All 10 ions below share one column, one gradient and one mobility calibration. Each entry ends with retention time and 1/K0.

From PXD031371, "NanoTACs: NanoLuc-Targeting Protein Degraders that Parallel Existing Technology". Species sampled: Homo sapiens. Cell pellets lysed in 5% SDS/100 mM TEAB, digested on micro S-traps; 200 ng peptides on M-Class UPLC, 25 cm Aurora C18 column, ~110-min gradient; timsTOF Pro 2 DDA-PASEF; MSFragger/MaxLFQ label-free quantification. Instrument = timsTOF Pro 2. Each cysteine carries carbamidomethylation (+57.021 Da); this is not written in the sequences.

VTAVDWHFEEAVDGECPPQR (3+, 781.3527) RT 82.2 min; 1/K0 = 0.869
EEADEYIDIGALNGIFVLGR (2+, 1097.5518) RT 112.6 min; 1/K0 = 1.188
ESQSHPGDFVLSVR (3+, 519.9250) RT 62.2 min; 1/K0 = 0.795
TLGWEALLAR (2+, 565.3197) RT 95.2 min; 1/K0 = 0.869
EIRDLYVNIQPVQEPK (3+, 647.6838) RT 78.6 min; 1/K0 = 0.856
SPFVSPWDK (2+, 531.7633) RT 69.9 min; 1/K0 = 0.817
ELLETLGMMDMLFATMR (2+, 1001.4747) RT 118.7 min; 1/K0 = 1.160
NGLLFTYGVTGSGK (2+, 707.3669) RT 82.7 min; 1/K0 = 0.951
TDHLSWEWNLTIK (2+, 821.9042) RT 92.8 min; 1/K0 = 1.024
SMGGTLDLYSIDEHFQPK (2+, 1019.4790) RT 91.7 min; 1/K0 = 1.211